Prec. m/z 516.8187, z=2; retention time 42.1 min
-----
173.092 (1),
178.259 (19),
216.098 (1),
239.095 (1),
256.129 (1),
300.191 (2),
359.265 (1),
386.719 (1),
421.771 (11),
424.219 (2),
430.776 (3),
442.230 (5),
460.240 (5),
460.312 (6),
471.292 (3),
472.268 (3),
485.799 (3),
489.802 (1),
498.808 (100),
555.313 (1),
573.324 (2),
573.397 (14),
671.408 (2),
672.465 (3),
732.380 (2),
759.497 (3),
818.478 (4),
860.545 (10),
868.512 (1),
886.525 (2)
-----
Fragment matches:
y(3) 359.265
y(4) 460.312
y(5) 573.397
y(6) 672.465
y(7) 759.497
y(8) 860.545
y(8)²⁺ 430.776
b(2) 173.092
b(5) 460.240
b(6) 573.324
b(9) 886.525
y(8)-H2O²⁺ 421.771
b(3)-H2O 256.129
b(5)-H2O 442.230
b(6)-H2O 555.313
b(9)-H2O 868.512
int SVI 300.191
Best match: ATTSVITIVK
Confidence: high, 99%
Next best: none found
Modifications: none
Elemental formula: C46H85N11O15
Intensity explained: 33%
Observed mass: 1031.623 Da

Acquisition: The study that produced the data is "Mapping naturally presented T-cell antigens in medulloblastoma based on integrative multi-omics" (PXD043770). Origin (species): Homo sapiens. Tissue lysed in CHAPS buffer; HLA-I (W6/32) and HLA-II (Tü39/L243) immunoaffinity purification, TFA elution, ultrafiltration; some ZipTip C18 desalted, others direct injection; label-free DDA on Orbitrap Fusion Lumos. Recorded for this sample: material: brain tumor tissue; clinical group: medulloblastoma; extract: HLA class I immunoprecipitation (W6/32). Note that the peptides were measured with no protease digestion. Instrument: Orbitrap Fusion Lumos (fragmentation by CID).